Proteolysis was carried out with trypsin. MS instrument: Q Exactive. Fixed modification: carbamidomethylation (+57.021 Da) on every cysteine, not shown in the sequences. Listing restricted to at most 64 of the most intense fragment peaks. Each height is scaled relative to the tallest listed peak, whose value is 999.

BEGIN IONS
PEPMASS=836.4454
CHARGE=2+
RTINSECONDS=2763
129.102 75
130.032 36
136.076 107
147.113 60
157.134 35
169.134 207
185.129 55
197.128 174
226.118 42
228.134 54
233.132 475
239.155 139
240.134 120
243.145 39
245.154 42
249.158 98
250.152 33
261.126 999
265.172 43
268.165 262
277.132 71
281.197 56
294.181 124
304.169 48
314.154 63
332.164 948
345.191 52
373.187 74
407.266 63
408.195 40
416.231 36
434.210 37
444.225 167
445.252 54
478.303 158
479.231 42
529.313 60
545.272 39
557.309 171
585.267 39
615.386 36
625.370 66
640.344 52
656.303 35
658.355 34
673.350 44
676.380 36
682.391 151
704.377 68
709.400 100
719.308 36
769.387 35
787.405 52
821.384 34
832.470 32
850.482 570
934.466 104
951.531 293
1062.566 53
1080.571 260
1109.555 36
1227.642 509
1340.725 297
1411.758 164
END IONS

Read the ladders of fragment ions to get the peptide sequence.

Precursor neutral mass is 1670.876 Da (m/z 836.4454, charge state 2+).

From the C-terminus, the y series, with water plus one proton (19.018) as its origin:
y1 147.113: +128.095 = K
y2 294.181: +147.068 = F
y3 407.266: +113.085 = L/I
y4 478.303: +71.037 = A
y5 625.370: +147.067 = F
y6 682.391: +57.021 = G
y8 850.482: +168.091 = a gap that could be A + P
y9 951.531: +101.049 = T
y10 1080.571: +129.040 = E
y11 1227.642: +147.071 = F
y12 1340.725: +113.083 = L/I
y13 1411.758: +71.033 = A
Gap between the last y ion and the whole peptide (MH+): 260.13 = a gap that could be L/I + M(+15.99), or P + Y

The b-ion series, read from the N-terminus, with a start of 1.007 (one proton):
b2 261.126: +260.119 = a gap that could be L/I + M(+15.99), or P + Y
b3 332.164: +71.038 = A
b4 445.252: +113.088 = L/I

Combined: [gap 260.119]ALFET[gap 168.091]GFALFK. These steps give only the mass of each gap. L = Leu or Ile.

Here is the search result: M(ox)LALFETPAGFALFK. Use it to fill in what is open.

260.119: M(ox)L, 260.119 by calculation
168.091: PA, 168.090 by calculation
Calculated mass 1670.874 Da; observed 1670.876 Da.

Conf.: confident, 99%
Fragment annotation:
  129.10 y1-H2O
  147.11 y1
  157.13 int(LA-CO)
  185.13 int(LA)
  197.13 b2-CH4SO
  226.12 int(PAG)
  233.13 a2
  261.13 b2
  268.17 b3-CH4SO
  294.18 y2
  304.17 a3
  314.15 b3-H2O
  332.16 b3
  373.19 int(PAGF)
  407.27 y3
  444.23 int(PAGFA)
  445.25 b4
  478.30 y4
  557.31 int(PAGFAL)
  625.37 y5
  682.39 y6
  850.48 y8
  951.53 y9
  1062.57 y10-H2O
  1080.57 y10
  1227.64 y11
  1340.73 y12
  1411.76 y13